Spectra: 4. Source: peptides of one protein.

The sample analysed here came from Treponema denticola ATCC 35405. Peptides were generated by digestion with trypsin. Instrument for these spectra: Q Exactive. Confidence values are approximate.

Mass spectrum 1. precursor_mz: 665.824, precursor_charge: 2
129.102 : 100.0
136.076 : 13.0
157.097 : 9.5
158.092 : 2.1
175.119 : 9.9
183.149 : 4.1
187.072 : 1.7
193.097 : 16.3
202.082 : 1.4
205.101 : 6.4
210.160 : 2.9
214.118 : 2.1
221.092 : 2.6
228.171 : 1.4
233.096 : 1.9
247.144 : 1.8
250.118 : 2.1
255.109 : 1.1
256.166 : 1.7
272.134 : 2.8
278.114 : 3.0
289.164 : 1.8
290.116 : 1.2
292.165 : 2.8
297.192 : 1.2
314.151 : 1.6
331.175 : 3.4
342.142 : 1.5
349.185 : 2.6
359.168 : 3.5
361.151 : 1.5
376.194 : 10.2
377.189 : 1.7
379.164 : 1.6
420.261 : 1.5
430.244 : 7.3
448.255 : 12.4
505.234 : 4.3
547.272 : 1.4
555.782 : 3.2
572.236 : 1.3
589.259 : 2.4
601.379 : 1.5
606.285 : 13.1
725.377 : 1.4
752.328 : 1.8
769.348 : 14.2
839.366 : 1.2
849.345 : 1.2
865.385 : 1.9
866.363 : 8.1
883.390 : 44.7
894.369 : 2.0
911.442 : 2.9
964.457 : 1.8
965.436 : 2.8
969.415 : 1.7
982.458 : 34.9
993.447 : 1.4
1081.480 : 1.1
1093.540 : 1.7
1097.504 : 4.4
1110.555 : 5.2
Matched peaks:
175.119 y1+
289.164 y2+
376.194 y3+
505.234 y4+
606.285 y5+
769.348 y6+
883.390 y7+
982.458 y8+
1110.555 y9+
555.782 y9++
221.092 b2+
349.185 b3+
448.255 b4+
158.092 y1-NH3+
272.134 y2-NH3+
359.168 y3-NH3+
589.259 y5-NH3+
752.328 y6-NH3+
865.385 y7-H2O+
866.363 y7-NH3+
964.457 y8-H2O+
965.436 y8-NH3+
547.272 y9-NH3++
331.175 b3-H2O+
430.244 b4-H2O+
193.097 a2+
420.261 a4+
202.082 int SN
214.118 int VN
228.171 int KV
250.118 int NY-CO
278.114 int NY
292.165 int YK
361.151 int NYT-H2O
379.164 int NYT
136.076 imm Y
Sequence: GYKVNYTESNR (0.99)

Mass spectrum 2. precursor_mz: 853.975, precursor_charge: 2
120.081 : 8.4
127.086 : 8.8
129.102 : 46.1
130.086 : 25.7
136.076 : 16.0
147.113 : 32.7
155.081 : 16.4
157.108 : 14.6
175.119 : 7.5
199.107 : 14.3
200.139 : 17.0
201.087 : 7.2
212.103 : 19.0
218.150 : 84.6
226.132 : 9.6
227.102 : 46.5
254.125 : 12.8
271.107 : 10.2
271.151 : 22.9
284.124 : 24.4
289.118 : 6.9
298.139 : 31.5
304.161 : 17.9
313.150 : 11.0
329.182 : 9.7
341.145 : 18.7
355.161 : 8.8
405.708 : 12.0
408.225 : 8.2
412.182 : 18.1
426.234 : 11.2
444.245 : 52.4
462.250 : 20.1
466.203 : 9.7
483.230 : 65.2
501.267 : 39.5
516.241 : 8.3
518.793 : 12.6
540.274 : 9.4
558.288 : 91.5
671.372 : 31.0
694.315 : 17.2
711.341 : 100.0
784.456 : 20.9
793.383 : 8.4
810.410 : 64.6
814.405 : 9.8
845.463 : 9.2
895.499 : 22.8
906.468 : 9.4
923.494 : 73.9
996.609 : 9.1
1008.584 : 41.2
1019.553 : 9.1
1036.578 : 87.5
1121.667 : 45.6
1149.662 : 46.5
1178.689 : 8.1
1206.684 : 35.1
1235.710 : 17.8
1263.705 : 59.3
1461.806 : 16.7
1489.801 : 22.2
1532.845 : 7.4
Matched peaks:
147.113 y1+
218.150 y2+
444.245 y4+
501.267 y5+
558.288 y6+
671.372 y7+
784.456 y8+
996.609 y10+
271.151 b2+
483.230 b4+
711.341 b6+
810.410 b7+
923.494 b8+
462.250 b8++
1036.578 b9+
518.793 b9++
1149.662 b10+
1206.684 b11+
1263.705 b12+
1489.801 b14+
129.102 y1-H2O+
130.086 y1-NH3+
200.139 y2-H2O+
329.182 y3-H2O+
426.234 y4-H2O+
540.274 y6-H2O+
254.125 b2-NH3+
466.203 b4-NH3+
694.315 b6-NH3+
793.383 b7-NH3+
906.468 b8-NH3+
1019.553 b9-NH3+
895.499 a8+
1008.584 a9+
1121.667 a10+
1178.689 a11+
1235.710 a12+
1461.806 a14+
845.463 prec-NH3++
127.086 int GP-CO
155.081 int GP
199.107 int PE-CO
201.087 int EA
212.103 int NP
227.102 int PE
284.124 int GPE
298.139 int PEA
341.145 int GGPE
355.161 int GPEA
Sequence: RNPDLDVILIGGPEAK (0.99)

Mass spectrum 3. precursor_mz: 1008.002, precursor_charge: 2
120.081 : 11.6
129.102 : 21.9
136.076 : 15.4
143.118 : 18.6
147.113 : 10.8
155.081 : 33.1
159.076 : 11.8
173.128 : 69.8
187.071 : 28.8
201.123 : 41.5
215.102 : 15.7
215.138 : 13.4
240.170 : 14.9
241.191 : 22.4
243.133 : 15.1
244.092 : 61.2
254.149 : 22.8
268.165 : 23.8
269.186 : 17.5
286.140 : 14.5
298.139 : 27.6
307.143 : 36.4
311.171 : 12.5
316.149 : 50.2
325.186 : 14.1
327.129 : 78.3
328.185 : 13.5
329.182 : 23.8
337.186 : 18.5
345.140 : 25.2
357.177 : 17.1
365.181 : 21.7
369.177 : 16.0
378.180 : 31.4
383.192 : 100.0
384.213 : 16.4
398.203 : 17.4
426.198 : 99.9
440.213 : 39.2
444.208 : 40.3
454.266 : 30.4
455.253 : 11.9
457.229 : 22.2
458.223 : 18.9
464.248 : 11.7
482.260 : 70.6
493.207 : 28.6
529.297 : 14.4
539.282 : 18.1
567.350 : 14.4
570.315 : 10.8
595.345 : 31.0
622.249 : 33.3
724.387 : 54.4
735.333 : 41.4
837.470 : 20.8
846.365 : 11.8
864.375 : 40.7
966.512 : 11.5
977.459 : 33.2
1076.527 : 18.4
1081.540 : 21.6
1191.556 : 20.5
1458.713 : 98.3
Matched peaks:
147.113 y1+
307.143 y2+
378.180 y3+
493.207 y4+
622.249 y5+
735.333 y6+
864.375 y7+
977.459 y8+
1076.527 y9+
1191.556 y10+
1458.713 y13+
201.123 b2+
316.149 b3+
444.208 b5+
129.102 y1-H2O+
846.365 y7-H2O+
298.139 b3-H2O+
369.177 b4-H2O+
426.198 b5-H2O+
539.282 b6-H2O+
173.128 a2+
155.081 int PG
159.076 int DA-CO
187.071 int DA
215.102 int VD
215.138 int IE-CO
243.133 int IE
244.092 int DAG
268.165 int GIP
286.140 int VDA
325.186 int GIPG
328.185 int IDV
357.177 int DAGI
383.192 int PGID
457.229 int DVIE
482.260 int PGIDV
595.345 int PGIDVI
Sequence: TVDAGIPGIDVIEIEDAC[Carbamidomethyl]K (0.99)

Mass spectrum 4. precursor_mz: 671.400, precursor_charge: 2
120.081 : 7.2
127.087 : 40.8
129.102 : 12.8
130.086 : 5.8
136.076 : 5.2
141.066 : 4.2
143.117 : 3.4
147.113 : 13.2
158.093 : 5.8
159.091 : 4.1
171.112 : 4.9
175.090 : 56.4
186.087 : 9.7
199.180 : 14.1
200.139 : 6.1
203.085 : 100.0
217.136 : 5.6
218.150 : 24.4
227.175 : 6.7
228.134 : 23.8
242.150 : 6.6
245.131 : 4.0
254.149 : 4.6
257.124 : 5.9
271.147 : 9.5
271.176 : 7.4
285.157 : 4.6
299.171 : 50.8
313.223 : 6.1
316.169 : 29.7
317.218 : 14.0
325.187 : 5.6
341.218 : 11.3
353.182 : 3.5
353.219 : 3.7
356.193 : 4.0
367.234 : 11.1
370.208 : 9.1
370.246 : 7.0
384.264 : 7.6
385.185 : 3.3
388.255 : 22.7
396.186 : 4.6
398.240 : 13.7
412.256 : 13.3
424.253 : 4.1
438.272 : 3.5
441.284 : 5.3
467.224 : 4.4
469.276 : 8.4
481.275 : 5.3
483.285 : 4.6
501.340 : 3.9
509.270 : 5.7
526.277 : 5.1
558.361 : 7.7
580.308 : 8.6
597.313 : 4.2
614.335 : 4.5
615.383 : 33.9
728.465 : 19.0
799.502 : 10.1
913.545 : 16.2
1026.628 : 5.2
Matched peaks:
147.113 y1+
218.150 y2+
317.218 y3+
388.255 y4+
501.340 y5+
558.361 y6+
615.383 y7+
728.465 y8+
799.502 y9+
913.545 y10+
1026.628 y11+
203.085 b2+
316.169 b3+
614.335 b6+
129.102 y1-H2O+
130.086 y1-NH3+
200.139 y2-H2O+
370.246 y4-H2O+
175.090 a2+
143.117 int IG-CO
158.093 int NA-CO
171.112 int IG
186.087 int NA
199.180 int LL-CO
217.136 int ML-CO
227.175 int LL
228.134 int LN
242.150 int AIG
245.131 int ML
299.171 int LNA
341.218 int LLN
356.193 int NAIG
412.256 int LLNA
Sequence: AMLLNAIGGIAVAK (0.99)

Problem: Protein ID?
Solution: Glycine reductase complex protein GrdD (grdD, Q73R52).

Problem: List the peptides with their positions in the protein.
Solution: RNPDLDVILIGGPEAK (53-68), AMLLNAIGGIAVAK (139-152), GYKVNYTESNR (183-193), TVDAGIPGIDVIEIEDACK (326-344).

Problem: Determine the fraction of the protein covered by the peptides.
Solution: Together they cover 60 out of 384 residues (16%).